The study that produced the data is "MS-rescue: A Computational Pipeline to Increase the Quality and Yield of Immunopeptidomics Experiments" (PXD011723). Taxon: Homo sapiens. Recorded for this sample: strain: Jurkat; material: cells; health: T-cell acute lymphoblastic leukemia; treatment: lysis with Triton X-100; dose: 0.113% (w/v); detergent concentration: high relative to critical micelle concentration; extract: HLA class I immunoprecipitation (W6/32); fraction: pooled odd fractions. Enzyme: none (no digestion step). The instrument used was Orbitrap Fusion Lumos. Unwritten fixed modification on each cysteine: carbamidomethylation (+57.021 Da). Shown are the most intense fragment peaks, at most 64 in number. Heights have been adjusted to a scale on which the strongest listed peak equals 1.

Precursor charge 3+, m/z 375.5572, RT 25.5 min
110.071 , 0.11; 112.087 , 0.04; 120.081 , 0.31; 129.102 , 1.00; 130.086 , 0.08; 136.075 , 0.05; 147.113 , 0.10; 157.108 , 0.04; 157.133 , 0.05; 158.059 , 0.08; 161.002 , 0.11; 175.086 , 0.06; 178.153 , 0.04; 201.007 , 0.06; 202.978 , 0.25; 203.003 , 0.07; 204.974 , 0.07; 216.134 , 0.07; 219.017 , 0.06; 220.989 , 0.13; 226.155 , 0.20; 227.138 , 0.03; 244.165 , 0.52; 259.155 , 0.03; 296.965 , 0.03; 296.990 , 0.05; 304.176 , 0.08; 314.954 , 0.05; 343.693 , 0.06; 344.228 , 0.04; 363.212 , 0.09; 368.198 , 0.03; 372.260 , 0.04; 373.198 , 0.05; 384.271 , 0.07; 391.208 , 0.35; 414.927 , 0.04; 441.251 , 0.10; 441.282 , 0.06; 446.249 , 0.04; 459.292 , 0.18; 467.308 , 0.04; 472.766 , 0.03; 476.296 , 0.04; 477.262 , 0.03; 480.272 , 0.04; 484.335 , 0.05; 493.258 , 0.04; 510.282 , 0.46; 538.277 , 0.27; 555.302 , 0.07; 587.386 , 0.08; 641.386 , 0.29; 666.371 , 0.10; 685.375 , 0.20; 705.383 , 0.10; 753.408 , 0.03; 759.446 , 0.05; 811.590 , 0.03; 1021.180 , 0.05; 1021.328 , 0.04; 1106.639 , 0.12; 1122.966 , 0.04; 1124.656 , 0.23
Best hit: RFSFKSKPK
Estimated confidence: 99%
Also possible: -
Chemical formula: C53H85N15O12
Explained intensity: 61%
Cleavages seen: 7 of 8
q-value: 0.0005
From protein: Phospholipid transfer protein C2CD2L (C2CD2L, O14523)
Organism: Homo sapiens
Observed mass: 1123.650 Da
What each peak is: y1 = 147.113; y2 = 244.165; y3 = 372.260; y4 = 459.292; y5 = 587.386; b2 = 304.176; b3 = 391.208; b4 = 538.277; b5 = 666.371; b6 = 753.408; b7++ = 441.251; y1-H2O = 129.102; y1-NH3 = 130.086; y2-H2O = 226.155; y2-NH3 = 227.138; y4-H2O = 441.282; b3-H2O = 373.198; b6-H2O++ = 368.198; a3 = 363.212; a4 = 510.282; precursor = 1124.656; KSK internal = 344.228; Imm-R-NH3 = 112.087; Imm-F = 120.081